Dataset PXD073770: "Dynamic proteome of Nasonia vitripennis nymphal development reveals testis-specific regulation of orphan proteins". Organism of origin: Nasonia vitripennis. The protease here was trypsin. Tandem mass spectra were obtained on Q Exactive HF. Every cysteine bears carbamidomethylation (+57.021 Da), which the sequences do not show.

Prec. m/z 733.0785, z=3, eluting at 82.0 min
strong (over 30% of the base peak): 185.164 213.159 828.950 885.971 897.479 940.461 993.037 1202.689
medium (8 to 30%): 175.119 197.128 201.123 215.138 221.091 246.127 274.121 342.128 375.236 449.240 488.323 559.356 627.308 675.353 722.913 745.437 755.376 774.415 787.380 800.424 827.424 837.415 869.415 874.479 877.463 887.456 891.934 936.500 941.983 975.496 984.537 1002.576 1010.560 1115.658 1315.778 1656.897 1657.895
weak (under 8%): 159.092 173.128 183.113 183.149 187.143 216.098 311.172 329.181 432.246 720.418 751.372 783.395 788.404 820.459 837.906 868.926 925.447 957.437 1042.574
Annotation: imm W (159.092); int(IS-CO) (173.128); y1 (175.119); int(IS-H2O) (183.113); a2 (185.164); int(LT-CO) (187.143); int(LT-H2O) (197.128); int(IS) (201.123); b2 (213.159); int(LT) (215.138); int(TN) (216.098); int(LTN-H2O) (311.172); int(LTN) (329.181); int(PDE) (342.128); y3 (375.236); y4 (488.323); y5 (559.356); y12++ (722.913); y6 (745.437); y14++ (828.950); y7 (874.479); y15-NH3++ (877.463); y15++ (885.971); y16++ (936.500); y17++ (993.037); y8 (1002.576); y18++ (1042.574); y9 (1115.658); y10 (1202.689); y11 (1315.778); y14 (1656.897); y14 13C (1657.895)
Matches:
1) IVLTNPDEISLKEWAISLR - confident
Modified residues: none; Precursor error: -0.8 ppm; Source protein: G protein-coupled receptor kinase (100121113, A0A7M7G5B9); Location: 629-647; Organism: Nasonia vitripennis; Order taken from the database: P6-D7, S17-L18